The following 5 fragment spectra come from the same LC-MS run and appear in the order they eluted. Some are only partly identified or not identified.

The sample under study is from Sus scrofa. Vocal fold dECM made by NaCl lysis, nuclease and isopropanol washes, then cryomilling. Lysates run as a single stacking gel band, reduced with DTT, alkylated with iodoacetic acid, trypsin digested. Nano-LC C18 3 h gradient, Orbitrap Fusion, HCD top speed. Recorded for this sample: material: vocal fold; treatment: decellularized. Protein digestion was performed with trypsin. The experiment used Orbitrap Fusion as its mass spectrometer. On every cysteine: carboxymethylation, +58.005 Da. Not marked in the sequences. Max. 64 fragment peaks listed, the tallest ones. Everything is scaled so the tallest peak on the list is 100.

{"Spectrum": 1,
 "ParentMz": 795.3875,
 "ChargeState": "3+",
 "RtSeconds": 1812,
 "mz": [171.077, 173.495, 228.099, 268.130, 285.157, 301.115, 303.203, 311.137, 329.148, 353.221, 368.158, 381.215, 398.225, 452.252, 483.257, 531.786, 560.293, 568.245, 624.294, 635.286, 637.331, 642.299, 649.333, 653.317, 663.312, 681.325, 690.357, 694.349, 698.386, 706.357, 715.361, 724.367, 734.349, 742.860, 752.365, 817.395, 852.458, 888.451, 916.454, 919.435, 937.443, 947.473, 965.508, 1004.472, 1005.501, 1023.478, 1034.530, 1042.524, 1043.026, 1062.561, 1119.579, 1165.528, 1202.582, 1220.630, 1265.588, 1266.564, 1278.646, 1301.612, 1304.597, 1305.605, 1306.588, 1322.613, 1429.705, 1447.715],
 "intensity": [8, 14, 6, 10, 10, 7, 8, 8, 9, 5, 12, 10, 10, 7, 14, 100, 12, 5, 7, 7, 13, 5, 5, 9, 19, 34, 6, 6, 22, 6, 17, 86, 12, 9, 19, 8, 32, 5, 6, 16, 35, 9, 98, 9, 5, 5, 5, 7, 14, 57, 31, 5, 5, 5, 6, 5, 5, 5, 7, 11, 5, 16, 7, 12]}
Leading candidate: GEGGPP[+15.9949]GIAGQP[+15.9949]GGTGPP[+15.9949]GPP[+15.9949]GPQGVK, probability 0.65
Precursor neutral mass: 2383.141 Da
Labelled peaks: 531.786 is y11++; 965.508 is y10; 724.367 is y16++; 1062.561 is y11; 937.443 is b11; 681.325 is b8; 852.458 is y9; 1119.579 is y12; 698.386 is y7; 663.312 is b8-H2O; 752.365 is b9; 715.361 is y16-H2O++; 1322.613 is b16; 919.435 is b11-H2O; 1043.026 is y23++ isotope; 483.257 is y10++; 1447.715 is y16; 560.293 is y12++; 734.349 is b9-H2O; 381.215 is PP[+15.9949]GI internal; 268.130 is GPP[+15.9949] internal; 285.157 is QGV internal; 398.225 is y8++; 329.148 is P[+15.9949]GGT internal; 303.203 is y3; 171.077 is P[+15.9949]G internal; 1042.524 is y23++; 301.115 is b4; 1304.597 is b16-H2O; 1429.705 is y16-H2O; 452.252 is PP[+15.9949]GIA internal; 228.099 is P[+15.9949]GG internal; 1265.588 is b15; 1220.630 is y13; 568.245 is b7

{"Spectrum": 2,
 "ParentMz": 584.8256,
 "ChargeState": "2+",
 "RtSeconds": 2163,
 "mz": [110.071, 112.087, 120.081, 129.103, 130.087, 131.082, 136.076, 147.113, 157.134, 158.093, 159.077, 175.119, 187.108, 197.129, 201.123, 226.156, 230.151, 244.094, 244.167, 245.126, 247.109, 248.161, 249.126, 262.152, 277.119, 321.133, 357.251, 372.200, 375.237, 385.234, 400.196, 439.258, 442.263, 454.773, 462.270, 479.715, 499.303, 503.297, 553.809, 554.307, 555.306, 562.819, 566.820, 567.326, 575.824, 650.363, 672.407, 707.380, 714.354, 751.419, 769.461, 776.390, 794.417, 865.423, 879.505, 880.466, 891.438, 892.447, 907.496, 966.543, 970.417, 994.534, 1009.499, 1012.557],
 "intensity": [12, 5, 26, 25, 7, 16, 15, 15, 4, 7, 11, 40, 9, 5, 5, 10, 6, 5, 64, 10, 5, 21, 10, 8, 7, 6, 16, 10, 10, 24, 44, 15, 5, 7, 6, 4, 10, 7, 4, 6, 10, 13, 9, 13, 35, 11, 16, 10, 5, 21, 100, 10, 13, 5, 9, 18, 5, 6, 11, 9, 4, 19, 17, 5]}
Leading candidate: [+27.9949]-TNRPPLSLSR, probability 0.80; alternatively T[+27.9949]NRPPLSLSR, probability 0.05
Precursor neutral mass: 1167.637 Da
Labelled peaks (best match): 769.461 is y7; 400.196 is b3; 175.119 is y1; 575.824 is precursor-H2O++; 385.234 is y7++; 994.534 is b9; 672.407 is y6; 794.417 is b7; 907.496 is b8; 375.237 is y3; 707.380 is b6; 245.126 is y2-NH3; 372.200 is a3; 879.505 is a8; 966.543 is a9; 262.152 is y2; 454.773 is y8-NH3++; 158.093 is y1-NH3; 462.270 is y4; 201.123 is LS internal; 244.094 is b2; 112.087 is imm. R-NH3

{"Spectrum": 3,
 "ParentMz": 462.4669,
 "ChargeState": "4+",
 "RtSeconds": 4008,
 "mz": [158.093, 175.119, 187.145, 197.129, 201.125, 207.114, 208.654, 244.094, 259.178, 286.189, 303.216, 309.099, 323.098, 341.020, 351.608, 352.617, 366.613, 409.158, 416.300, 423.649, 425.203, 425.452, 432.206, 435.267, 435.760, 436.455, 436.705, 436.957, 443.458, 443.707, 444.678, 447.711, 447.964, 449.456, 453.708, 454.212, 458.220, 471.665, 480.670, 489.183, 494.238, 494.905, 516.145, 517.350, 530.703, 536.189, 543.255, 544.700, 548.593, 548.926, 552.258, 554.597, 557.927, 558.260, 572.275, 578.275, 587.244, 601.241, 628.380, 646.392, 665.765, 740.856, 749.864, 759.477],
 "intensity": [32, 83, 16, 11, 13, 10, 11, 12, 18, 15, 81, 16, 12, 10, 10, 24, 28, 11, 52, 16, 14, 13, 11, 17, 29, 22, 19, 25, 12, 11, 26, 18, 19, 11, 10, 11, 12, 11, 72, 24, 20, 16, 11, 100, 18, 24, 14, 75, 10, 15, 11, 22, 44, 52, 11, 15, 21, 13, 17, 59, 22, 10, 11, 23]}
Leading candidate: NAYEESLDQLETLKR with a calcium ion in place of two protons (+37.947 Da); the site is not settled, probability 0.90
Precursor neutral mass: 1845.838 Da
Labelled peaks: 517.350 is y4; 175.119 is y1; 303.216 is y2; 646.392 is y5; 416.300 is y3; 158.093 is a2; 435.760 is y7-NH3++; 759.477 is y6; 554.597 is y13+++; 259.178 is y4++; 628.380 is y5-H2O; 435.267 is y7-H2O++; 578.275 is y14+++; 286.189 is y2-NH3; 201.125 is SL internal; 244.094 is DQ internal; 749.864 is y12++; 208.654 is y3++; 516.145 is b4; 740.856 is y12-H2O++

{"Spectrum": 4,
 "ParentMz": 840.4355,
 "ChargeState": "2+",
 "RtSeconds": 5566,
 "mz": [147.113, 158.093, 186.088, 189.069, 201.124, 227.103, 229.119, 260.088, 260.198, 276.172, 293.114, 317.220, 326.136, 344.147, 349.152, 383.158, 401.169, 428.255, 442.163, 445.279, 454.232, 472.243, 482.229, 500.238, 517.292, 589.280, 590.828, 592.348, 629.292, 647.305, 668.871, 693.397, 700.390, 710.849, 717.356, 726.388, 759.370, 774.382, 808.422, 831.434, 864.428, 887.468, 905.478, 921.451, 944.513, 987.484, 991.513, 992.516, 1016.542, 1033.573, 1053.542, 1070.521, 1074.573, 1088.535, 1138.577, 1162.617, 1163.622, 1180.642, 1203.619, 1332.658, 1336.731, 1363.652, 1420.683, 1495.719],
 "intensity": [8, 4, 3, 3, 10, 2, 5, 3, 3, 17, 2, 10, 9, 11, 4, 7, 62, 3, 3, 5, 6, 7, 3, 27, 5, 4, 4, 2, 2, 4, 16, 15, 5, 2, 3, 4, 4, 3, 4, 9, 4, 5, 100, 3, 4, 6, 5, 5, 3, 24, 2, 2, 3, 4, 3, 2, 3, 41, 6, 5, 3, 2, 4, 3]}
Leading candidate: [+27.9949]-LSDGVFKPDTFQGLK, probability 0.55; alternatively LS[+27.9949]DGVFKPDTFQGLK, probability 0.30
From protein: Proline and arginine rich end leucine rich repeat protein (PRELP, A0A8D0N186)
Species: Sus scrofa
Precursor neutral mass: 1678.856 Da
Labelled peaks (best match): 905.478 is y8; 401.169 is b4; 1180.642 is y10; 500.238 is b5; 1033.573 is y9; 276.172 is FK internal; 668.871 is y12++; 693.397 is y6; 344.147 is b3; 201.124 is a2; 317.220 is y3; 831.434 is precursor-H2O++; 326.136 is b3-H2O; 147.113 is y1; 383.158 is b4-H2O; 472.243 is a5; 987.484 is b9; 517.292 is y9++; 445.279 is y4; 887.468 is y8-H2O; 229.119 is b2; 808.422 is y7; 590.828 is y10++; 726.388 is y13++; 647.305 is b6; 1420.683 is b13; 158.093 is QG-CO internal; 1088.535 is b10; 1336.731 is y12; 260.198 is y2; 428.255 is y4-NH3; 1016.542 is y9-NH3; 482.229 is b5-H2O; 186.088 is QG internal; 260.088 is SDG internal; 1163.622 is y10-NH3; 710.849 is b13++; 592.348 is y5; 1070.521 is b10-H2O; 629.292 is b6-H2O; 1363.652 is b12

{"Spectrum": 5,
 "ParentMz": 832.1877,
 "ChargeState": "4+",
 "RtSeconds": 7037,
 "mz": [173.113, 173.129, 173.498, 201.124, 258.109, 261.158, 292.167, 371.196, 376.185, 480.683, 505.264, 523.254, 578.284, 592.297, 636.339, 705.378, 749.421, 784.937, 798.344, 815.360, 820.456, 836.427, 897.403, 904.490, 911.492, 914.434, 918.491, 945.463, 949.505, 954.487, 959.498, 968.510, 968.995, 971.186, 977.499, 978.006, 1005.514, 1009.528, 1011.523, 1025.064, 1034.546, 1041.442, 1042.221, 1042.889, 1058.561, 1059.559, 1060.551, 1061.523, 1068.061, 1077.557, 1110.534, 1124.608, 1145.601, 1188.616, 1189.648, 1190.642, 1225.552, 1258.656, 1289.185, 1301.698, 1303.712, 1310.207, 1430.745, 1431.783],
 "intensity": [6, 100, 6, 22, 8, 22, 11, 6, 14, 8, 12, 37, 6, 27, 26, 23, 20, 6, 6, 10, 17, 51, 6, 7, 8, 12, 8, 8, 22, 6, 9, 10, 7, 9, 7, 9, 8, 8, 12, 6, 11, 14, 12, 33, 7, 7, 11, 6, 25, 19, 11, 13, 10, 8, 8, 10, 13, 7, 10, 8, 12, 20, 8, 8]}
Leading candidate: SIVDYKPNLDLLEQQHQLIQEALIFDNK selected as M+1, probability 0.85
Modified residues: none
Theoretical neutral mass: 3323.7402 Da
Precursor neutral mass: 3324.722 Da (M+1 peak)
Labelled peaks: 173.129 is a2; 523.254 is y4; 636.339 is y5; 1068.061 is b18++; 949.505 is y8; 201.124 is b2; 261.158 is y2; 749.421 is y6; 1310.207 is y22++; 1077.557 is y9; 820.456 is y7; 376.185 is y3; 1124.608 is b19++; 1303.712 is y11; 1011.523 is b17++; 1042.221 is y26+++; 292.167 is YK internal; 1060.551 is y9-NH3; 1190.642 is y10; 1145.601 is b10; 968.510 is y16-H2O++; 978.006 is y16++ isotope; 258.109 is EQ internal; 1188.616 is b20++; 1431.783 is y12; 1301.698 is y22-NH3++; 1059.559 is y9-H2O; 968.995 is y16-NH3++; 977.499 is y16++; 1258.656 is b11; 371.196 is LEQ internal; 784.937 is y13++; 578.284 is b5